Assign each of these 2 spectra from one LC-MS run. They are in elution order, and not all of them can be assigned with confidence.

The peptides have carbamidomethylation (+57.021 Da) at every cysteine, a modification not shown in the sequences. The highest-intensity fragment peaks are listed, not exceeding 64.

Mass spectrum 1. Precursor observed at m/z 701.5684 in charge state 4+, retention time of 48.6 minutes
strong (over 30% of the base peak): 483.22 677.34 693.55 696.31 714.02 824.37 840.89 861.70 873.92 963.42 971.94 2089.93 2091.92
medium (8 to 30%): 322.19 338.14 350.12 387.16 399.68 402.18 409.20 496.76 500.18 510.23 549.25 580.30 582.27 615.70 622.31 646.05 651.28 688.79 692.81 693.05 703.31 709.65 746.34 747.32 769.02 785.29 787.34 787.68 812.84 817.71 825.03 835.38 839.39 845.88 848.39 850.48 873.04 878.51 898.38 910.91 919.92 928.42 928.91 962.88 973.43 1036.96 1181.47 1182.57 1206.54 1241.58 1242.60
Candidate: none found

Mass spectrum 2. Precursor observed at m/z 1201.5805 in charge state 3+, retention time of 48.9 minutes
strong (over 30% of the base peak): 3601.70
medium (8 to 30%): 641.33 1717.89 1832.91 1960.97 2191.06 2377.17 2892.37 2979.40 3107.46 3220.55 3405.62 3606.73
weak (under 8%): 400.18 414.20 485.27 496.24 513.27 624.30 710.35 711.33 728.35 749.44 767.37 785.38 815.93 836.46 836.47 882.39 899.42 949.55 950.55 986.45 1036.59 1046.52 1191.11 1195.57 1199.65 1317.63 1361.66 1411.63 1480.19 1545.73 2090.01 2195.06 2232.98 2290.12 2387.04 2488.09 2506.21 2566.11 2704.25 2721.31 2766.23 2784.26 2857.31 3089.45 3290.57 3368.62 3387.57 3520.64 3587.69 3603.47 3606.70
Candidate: unidentified

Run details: Cleavage enzyme: trypsin. Acquisition was done on Q Exactive.